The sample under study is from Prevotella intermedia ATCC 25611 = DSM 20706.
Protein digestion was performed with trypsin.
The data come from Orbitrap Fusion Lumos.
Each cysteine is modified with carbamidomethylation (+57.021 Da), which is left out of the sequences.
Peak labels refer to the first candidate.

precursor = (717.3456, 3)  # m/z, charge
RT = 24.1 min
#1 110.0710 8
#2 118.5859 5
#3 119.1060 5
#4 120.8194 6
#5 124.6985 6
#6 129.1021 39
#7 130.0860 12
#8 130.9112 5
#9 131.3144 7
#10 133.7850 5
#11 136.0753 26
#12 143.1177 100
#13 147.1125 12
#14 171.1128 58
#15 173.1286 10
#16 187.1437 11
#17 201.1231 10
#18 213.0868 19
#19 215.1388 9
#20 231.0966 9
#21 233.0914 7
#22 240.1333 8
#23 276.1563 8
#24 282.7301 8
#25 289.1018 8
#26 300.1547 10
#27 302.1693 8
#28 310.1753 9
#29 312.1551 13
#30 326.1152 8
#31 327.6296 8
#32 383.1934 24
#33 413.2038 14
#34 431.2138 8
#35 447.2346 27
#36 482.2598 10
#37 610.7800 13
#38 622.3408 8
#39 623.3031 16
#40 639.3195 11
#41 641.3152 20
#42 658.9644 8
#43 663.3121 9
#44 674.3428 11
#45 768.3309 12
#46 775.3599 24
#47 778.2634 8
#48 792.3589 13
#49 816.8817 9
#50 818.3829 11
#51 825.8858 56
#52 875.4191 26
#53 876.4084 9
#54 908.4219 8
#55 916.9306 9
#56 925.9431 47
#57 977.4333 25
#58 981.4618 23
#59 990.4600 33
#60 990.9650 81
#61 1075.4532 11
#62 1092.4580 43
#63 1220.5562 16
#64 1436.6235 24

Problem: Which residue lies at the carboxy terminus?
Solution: K, lysine.

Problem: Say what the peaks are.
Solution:
147.11: y1
310.18: y2
447.23: y3
663.31: y5
792.36: y6
977.43: y8
1092.46: y9
1220.56: y10
610.78: y10++
1436.62: y12
775.36: y13++
825.89: y14++
875.42: y15++
925.94: y16++
990.46: y17++
171.11: b2
300.15: b3
129.10: y1-H2O
130.09: y1-NH3
816.88: y14-H2O++
916.93: y16-H2O++
981.46: y17-H2O++
383.19: b4-H2O
482.26: b5-H2O
143.12: a2
173.13: internal TV-CO
187.14: internal TI-CO
201.12: internal TV
213.09: internal ET-H2O
215.14: internal TI
231.10: internal ET
302.17: internal TVT
431.21: internal ETVT
110.07: H immonium
136.08: Y immonium

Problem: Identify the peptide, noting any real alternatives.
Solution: AVETVTISEKDGQETDHYK - 99%